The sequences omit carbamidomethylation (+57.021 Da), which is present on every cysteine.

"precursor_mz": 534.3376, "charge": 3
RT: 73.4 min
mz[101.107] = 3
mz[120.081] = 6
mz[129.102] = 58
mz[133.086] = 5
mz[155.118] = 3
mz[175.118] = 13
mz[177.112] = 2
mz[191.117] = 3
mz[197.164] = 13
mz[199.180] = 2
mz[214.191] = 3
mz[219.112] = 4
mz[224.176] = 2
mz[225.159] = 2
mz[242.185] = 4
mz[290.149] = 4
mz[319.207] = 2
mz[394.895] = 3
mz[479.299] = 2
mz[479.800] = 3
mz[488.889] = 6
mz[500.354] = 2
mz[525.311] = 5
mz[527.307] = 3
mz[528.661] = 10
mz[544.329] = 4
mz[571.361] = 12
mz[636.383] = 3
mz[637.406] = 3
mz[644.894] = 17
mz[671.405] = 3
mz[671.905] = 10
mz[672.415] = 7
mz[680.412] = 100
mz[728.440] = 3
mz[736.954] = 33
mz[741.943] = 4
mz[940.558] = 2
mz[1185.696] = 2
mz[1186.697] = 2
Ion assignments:
101.107: a1
120.081: imm. F
175.118: y1
191.117: AF-CO internal
214.191: a2
219.112: AF internal
224.176: b2-H2O
225.159: b2-NH3
242.185: b2
290.149: AFA internal
479.299: y9++
479.800: y9++ isotope
527.307: y5-NH3
528.661: prec-NH3+++
544.329: y5
571.361: y11++
636.383: y12-NH3++
644.894: y12++
671.405: y13-H2O++
671.905: y13-NH3++
680.412: y13++
736.954: y14++
940.558: y9-NH3
Likeliest peptide: KIAFAITAIKGVGRR
Probability: 99%
Mods: none
Molecular formula: C73H129N23O17
Monoisotopic mass: 1599.9937 Da
Bonds covered: 7 of 14
Taxon: Homo sapiens
Observed mass: 1599.991 Da
Order not fixed by the main ion series: A5-I6, T7-K10, G11-R14

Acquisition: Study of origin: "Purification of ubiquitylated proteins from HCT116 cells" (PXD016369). Material from Homo sapiens was analysed. Sample conditions: strain: HCT116; material: cells; health: colon carcinoma; treatment: untreated; dose: 0 M; time: 0 min; extract: di-Gly peptide enrichment of TUBE-captured ubiquitylated proteins. The proteins underwent trypsin digestion. Spectra from Q Exactive.